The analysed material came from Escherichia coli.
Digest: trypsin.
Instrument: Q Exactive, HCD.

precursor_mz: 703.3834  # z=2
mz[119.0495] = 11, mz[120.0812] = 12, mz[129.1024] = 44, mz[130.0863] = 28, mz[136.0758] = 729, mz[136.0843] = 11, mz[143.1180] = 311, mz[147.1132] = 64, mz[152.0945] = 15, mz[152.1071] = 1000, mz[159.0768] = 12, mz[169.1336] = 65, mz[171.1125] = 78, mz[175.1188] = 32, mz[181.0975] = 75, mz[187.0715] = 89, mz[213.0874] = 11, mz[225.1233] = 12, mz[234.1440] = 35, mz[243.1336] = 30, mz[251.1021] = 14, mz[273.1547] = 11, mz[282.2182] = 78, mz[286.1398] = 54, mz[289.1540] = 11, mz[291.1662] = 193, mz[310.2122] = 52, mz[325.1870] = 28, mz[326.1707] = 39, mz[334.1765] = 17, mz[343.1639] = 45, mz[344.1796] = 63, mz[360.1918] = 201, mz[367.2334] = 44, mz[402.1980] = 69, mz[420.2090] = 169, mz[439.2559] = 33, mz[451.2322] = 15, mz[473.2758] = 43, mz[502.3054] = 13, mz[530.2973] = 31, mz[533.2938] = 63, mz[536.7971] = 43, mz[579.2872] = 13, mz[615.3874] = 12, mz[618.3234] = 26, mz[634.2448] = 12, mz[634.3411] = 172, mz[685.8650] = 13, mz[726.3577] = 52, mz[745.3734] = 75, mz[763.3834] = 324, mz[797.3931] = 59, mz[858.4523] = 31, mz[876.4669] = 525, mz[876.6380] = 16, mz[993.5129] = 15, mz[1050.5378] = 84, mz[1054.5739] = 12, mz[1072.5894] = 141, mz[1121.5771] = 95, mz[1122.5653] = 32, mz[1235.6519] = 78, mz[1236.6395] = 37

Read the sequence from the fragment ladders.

For precursor m/z 703.3834 and charge 2+: neutral mass 1404.752 Da.

y ladder from the C-terminus, baseline water + proton = 19.018:
y1 147.1132: +128.0954 = K
y2 234.1440: +87.0308 = S
y3 291.1662: +57.0222 = G
y4 420.2090: +129.0428 = E
y5 533.2938: +113.0848 = L/I
y6 634.3411: +101.0473 = T
y7 763.3834: +129.0423 = E
y8 876.4669: +113.0835 = L/I
y? 1072.5894: +196.1225 = a mass that would fit P + V
y? 1235.6519: +163.0625 = Y
Delta (MH+ - last y): 170.11 = a mass that would fit A + V, or G + L/I

Take a proton (1.007) as the start and read the b series from the N-terminus:
b2 171.1125: +170.1052 = a mass that would fit A + V, or G + L/I
b3 334.1765: +163.0640 = Y
b? 530.2973: +196.1208 = a mass that would fit P + V

From these steps alone: (170.1052 Da)Y(196.1208 Da)LETLEGSK. Any L could be I.

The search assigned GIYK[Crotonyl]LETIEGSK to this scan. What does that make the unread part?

- GI: calculated 170.106, observed 170.1052
- K[Crotonyl]: calculated 196.121, observed 196.1208
Total: 1404.750 Da calculated, 1404.752 Da from the precursor.

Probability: 99%
Peak labels: 129.10 [y1-18]; 130.09 [y1-17]; 136.08 [imm(Y)]; 143.12 [a2]; 147.11 [y1]; 159.08 [internal EG-28]; 171.11 [b2]; 187.07 [internal EG]; 225.12 [internal LE-18]; 234.14 [y2]; 243.13 [internal LE]; 273.15 [y3-18]; 282.22 [internal K[Crotonyl]L-28]; 291.17 [y3]; 310.21 [internal K[Crotonyl]L]; 326.17 [internal LET-18]; 334.18 [b3]; 344.18 [internal LET]; 360.19 [internal YK[Crotonyl]]; 402.20 [y4-18]; 420.21 [y4]; 439.26 [internal K[Crotonyl]LE]; 473.28 [internal IYK[Crotonyl]]; 502.31 [a4]; 530.30 [b4]; 533.29 [y5]; 536.80 [y9^2]; 618.32 [y10^2]; 634.34 [y6]; 745.37 [y7-18]; 763.38 [y7]; 858.45 [y8-18]; 876.47 [y8]; 1054.57 [y9-18]; 1072.59 [y9]; 1235.65 [y10]